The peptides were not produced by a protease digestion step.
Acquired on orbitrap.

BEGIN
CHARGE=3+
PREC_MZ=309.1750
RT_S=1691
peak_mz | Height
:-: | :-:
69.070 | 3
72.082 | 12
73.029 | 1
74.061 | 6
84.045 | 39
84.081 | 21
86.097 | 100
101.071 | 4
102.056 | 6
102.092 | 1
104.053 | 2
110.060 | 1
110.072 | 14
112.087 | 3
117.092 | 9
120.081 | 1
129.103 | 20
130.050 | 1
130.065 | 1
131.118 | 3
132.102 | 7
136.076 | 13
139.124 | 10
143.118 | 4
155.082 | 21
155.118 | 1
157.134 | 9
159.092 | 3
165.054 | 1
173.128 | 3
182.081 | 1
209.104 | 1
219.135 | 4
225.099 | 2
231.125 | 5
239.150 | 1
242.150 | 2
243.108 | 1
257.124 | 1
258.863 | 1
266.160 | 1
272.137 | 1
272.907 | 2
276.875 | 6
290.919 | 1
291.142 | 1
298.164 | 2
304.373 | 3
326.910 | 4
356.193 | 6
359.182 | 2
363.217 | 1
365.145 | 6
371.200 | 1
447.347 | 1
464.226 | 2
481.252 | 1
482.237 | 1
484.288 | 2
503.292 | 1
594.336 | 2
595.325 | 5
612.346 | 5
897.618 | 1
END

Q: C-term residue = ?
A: L/I, leucine or isoleucine.

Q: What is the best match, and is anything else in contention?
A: EALQKHSL (0.99)

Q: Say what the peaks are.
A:
m/z 86.097: imm L/I
m/z 84.045: imm E-H2O
m/z 84.081: imm K-NH3
m/z 110.072: imm H
m/z 132.102: y1
m/z 356.193: y3
m/z 102.056: a1
m/z 612.346: y5
m/z 595.325: y5-NH3
m/z 219.135: y2
m/z 101.071: imm Q
m/z 298.164: y5-NH3^2
m/z 594.336: y5-H2O
m/z 484.288: y4
m/z 363.217: y6^2
m/z 266.160: y7^3
m/z 481.252: internal QKHS